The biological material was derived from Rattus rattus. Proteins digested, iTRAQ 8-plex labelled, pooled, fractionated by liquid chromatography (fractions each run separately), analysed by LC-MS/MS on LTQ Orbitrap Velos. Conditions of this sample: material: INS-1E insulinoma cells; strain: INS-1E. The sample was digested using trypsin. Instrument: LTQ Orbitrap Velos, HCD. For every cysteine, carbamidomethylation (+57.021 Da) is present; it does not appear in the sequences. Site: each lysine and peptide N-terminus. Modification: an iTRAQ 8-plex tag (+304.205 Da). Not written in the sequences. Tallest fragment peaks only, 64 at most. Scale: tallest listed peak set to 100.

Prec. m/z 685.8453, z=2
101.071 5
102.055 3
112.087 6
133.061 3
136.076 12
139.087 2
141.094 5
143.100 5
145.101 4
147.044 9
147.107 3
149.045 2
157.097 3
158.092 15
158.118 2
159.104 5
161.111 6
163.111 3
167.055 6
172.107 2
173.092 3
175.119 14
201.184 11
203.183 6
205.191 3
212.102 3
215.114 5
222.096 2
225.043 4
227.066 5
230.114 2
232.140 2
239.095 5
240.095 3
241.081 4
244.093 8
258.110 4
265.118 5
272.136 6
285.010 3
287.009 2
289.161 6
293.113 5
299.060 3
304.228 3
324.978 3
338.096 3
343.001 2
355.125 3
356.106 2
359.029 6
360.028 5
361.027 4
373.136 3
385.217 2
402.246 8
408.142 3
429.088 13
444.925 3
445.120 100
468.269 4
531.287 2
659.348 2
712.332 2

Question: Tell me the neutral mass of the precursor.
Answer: 1369.676 Da, found by subtracting 1.00728 from the m/z and multiplying the difference by 2.

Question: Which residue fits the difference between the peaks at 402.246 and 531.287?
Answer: A difference of 129.041 is observed; it matches glutamate (E), residue mass 129.043.

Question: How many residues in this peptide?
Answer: Number of residues: 9.

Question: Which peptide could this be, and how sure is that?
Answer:
#1 YEDQELGGR [confident, 99%]

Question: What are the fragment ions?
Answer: 101.071 imm(Q) | 102.055 imm(E) | 112.087 imm(R-NH3) | 136.076 imm(Y) | 158.092 y1-NH3 | 175.119 y1 | 215.114 y2-NH3 | 232.140 y2 | 272.136 y3-NH3 | 289.161 y3 | 355.125 int(EDQ-H2O) | 373.136 int(EDQ) | 385.217 y4-NH3 | 402.246 y4 | 468.269 b1 | 531.287 y5 | 659.348 y6 | 712.332 b3

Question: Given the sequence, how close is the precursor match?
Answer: That is an error of -1.5 ppm, since the calculated m/z is 685.8463.